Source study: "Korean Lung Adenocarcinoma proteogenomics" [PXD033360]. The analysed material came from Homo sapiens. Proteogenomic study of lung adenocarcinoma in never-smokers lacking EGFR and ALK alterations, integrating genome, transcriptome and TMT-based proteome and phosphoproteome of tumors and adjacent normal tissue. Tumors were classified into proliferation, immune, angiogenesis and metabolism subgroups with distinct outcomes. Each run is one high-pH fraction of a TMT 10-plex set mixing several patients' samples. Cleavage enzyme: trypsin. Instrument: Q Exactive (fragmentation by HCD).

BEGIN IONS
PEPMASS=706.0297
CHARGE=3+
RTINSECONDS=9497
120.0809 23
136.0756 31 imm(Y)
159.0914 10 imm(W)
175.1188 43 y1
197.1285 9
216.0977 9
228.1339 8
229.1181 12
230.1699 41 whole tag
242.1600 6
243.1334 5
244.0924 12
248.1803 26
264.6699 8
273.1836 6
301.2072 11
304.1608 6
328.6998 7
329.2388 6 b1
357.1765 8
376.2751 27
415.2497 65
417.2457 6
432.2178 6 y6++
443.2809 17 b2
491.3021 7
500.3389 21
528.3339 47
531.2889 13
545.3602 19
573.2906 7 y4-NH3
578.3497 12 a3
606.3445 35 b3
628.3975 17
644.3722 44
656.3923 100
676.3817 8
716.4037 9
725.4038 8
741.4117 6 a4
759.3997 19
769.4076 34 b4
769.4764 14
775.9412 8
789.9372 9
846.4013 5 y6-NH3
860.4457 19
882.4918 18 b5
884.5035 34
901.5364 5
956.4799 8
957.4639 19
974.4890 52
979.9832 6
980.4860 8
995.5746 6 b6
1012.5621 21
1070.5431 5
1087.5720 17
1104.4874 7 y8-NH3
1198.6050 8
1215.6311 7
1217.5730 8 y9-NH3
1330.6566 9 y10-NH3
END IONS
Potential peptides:
1) (tmt)-VNYYILEESWC(cam)VRR | almost certain
Modifications: a TMT 6/10/11-plex tag on the N-terminus and carbamidomethylation on C11
Mass error: -4.8 ppm
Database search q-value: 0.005
From protein: Protein C-mannosyl-transferase DPY19L1 (DPY19L1, Q2PZI1)
Protein positions: 609-622
Protein's organism: Homo sapiens